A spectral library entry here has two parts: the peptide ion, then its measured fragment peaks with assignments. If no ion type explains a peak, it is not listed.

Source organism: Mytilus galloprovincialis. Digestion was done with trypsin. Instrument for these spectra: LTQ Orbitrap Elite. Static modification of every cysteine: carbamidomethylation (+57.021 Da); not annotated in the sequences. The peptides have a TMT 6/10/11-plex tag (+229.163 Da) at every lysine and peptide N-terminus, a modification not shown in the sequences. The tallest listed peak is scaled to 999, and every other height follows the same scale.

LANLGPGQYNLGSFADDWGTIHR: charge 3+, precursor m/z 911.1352
110.071(175) = Imm-H,
120.081(144) = Imm-F,
136.075(273) = Imm-Y,
175.119(175) = y1+,
230.170(392) = intact tag,
283.140(120) = internal-PGQ,
343.254(86) = b1+,
414.290(99) = b2+,
528.334(498) = b3+,
583.331(105) = y5+,
613.423(109) = a4+,
641.420(280) = b4+,
698.439(999) = b5+,
769.411(475) = y6+,
852.514(244) = b7+,
884.436(208) = y7+,
980.572(330) = b8+,
999.461(81) = y8+,
1070.501(248) = y9+,
1217.568(135) = y10+,
1257.672(87) = b10+,
1304.596(157) = y11+,
1361.619(506) = y12+,
1474.692(74) = y13+
How sure: 99%

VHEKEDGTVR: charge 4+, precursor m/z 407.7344
102.055(215) = Imm-E,
110.072(564) = Imm-H,
158.093(60) = y1-NH3+,
175.119(310) = y1+,
230.171(999) = intact tag,
257.161(51) = y2-NH3+,
301.244(245) = a1+,
329.239(511) = b1+,
432.257(284) = y4+,
438.304(211) = a2+,
466.298(405) = b2+,
487.308(59) = internal-EK,
547.284(160) = y5+,
595.339(68) = b3+,
658.316(54) = y6-H2O+,
676.327(121) = y6+,
1033.584(67) = y7+
How sure: 99%